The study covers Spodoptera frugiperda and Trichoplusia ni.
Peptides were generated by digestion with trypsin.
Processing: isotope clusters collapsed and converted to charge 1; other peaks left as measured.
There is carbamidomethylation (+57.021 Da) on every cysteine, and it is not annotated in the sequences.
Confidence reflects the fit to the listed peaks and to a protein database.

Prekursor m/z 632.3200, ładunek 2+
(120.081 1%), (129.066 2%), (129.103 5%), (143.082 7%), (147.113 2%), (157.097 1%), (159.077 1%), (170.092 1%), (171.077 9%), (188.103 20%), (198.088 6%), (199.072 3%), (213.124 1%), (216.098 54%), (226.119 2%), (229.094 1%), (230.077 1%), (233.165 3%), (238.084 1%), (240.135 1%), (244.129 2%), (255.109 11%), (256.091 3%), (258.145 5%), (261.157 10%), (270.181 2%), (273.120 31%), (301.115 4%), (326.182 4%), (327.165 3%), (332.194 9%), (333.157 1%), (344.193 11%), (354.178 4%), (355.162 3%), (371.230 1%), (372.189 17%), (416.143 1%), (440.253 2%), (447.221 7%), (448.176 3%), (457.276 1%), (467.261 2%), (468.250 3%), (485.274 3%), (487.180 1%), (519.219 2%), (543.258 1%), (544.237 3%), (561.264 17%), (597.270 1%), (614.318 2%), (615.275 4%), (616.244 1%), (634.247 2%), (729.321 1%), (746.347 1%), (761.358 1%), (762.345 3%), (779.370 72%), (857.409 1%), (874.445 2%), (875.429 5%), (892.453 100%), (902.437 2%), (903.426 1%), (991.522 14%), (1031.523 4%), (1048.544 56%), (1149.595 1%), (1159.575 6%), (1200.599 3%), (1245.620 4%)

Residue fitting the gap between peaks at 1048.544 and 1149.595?
A difference of 101.051 is observed; it matches threonine (T), residue mass 101.048.

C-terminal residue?
Lysine, symbol K.

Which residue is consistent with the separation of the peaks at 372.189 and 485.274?
Observed 113.085, residue mass 113.084, matched to leucine or isoleucine (L/I).

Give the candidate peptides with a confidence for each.
NTGVLFANDANK [confident]

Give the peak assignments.
120.081 is immonium F, 129.103 is y1-H2O, 147.113 is y1, 157.097 is int(GV), 159.077 is int(TG), 188.103 is a2, 198.088 is b2-H2O, 199.072 is b2-NH3, 216.098 is b2, 230.077 is int(ND), 240.135 is int(TGV-H2O), 244.129 is y2-NH3, 255.109 is b3-H2O, 256.091 is b3-NH3, 258.145 is int(TGV), 261.157 is y2, 270.181 is int(GVL), 273.120 is b3, 301.115 is int(AND), 332.194 is y3, 333.157 is int(FAN), 344.193 is a4, 354.178 is b4-H2O, 355.162 is b4-NH3, 371.230 is int(TGVL), 372.189 is b4, 447.221 is y4, 457.276 is a5, 467.261 is b5-H2O, 468.250 is b5-NH3, 485.274 is b5, 543.258 is y5-H2O, 544.237 is y5-NH3, 561.264 is y5, 615.275 is y6-NH3, 761.358 is y7-H2O, 762.345 is y7-NH3, 779.370 is y7, 874.445 is y8-H2O, 875.429 is y8-NH3, 892.453 is y8, 991.522 is y9, 1031.523 is y10-NH3, 1048.544 is y10, 1149.595 is y11

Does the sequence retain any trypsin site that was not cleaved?
Missed sites: 0.

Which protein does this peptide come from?
25S rRNA (Cytosine-C(5))-methyltransferase nop2 (LOC113505801, A0A7E5WUC3, Trichoplusia ni), residues 446 to 457.

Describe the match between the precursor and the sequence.
The expected m/z is 632.3200, making the error -0.1 ppm.